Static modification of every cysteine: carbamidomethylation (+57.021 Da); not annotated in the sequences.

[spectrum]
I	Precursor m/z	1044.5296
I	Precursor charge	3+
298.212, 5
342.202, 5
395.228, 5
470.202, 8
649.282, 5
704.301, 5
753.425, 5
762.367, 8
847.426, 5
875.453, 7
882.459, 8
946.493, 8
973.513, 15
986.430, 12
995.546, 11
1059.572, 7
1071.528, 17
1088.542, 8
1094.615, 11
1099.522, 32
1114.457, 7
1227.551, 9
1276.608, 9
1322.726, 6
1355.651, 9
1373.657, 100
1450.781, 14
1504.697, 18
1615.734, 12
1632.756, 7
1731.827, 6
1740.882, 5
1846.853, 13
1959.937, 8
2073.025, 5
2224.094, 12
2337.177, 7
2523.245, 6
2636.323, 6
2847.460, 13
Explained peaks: [(1373.657, "y13"), (1504.697, "y14"), (973.513, "y9"), (1846.853, "y17"), (1615.734, "y15-NH3"), (1355.651, "y13-H2O"), (1276.608, "y12"), (946.493, "b9"), (1088.542, "y10"), (1959.937, "y18"), (1059.572, "b10"), (1632.756, "y15"), (1731.827, "y16"), (342.202, "int(LLD)"), (298.212, "b3"), (2073.025, "y19"), (847.426, "b8")]
Best match: ALLTDDFAVILLDVQMPGMDGFETAAHIK - probable
Mods: none; Share of listed intensity explained: 52%; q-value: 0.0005; From protein: Response regulator PleD (pleD1, A0ABY3Z258); Position in protein: 43-71; Organism: Streptomyces rimosus; Order not shown by the fragments: A1-L3, T4-A8, G18-M19, G21-K29

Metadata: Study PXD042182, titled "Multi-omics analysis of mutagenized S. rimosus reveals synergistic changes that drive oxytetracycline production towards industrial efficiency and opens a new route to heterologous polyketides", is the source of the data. The sample analysed here came from Streptomyces rimosus subsp. rimosus. Sample conditions: material: cells. Digestion of the proteins employed trypsin. Spectra from Q Exactive HF. Where isotope peaks gave a fragment's charge, it was converted to its singly charged m/z.